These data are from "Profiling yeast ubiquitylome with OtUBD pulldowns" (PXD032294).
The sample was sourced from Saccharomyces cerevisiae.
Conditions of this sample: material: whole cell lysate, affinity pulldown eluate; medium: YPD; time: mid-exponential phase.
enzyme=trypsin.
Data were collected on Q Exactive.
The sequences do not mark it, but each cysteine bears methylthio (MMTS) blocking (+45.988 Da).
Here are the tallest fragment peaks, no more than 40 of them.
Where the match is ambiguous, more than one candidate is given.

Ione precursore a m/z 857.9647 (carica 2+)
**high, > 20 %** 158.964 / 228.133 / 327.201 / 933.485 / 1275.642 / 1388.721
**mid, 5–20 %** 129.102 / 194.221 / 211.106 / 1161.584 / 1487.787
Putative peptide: VQVINDISTEEQLVK 0.90
PTMs: none; Calculated mass: 1713.9149 Da; Error: -0.0 ppm; Share of listed intensity explained: 90%; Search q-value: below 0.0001; Protein match: Vacuolar protein sorting-associated protein IST1 (IST1, P53843); Location: 84-98; Order not fixed by the main ion series: V1-Q2, D6-I7, S8-K15
Annotation: 228.13 (b2); 327.20 (b3); 1275.64 (y11); 933.49 (y8); 1388.72 (y12); 211.11 (b2-NH3); 1487.79 (y13); 129.10 (y1-H2O); 1161.58 (y10)